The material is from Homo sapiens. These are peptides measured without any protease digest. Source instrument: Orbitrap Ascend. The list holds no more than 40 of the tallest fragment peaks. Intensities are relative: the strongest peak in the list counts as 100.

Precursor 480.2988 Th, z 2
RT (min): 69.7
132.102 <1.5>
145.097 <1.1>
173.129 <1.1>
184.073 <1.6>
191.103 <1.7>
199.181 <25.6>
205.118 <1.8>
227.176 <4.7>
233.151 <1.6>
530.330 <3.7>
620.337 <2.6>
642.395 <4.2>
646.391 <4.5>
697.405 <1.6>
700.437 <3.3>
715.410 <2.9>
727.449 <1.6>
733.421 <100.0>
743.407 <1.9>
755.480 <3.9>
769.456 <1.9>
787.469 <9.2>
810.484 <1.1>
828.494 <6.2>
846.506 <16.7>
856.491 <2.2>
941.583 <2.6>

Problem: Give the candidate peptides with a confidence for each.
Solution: LLSGRISTL 95%

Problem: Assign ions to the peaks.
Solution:
mz,ion
733.421,y7
199.181,a2
846.506,y8
828.494,b8
227.176,b2
646.391,y6
715.410,y7-H2O
233.151,y2
727.449,b7
132.102,y1
810.484,b8-H2O

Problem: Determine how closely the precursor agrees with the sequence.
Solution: The deviation from the calculated m/z of 480.2978 is +2.0 ppm.

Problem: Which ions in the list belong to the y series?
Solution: y1, y2, y6, y7 and y8.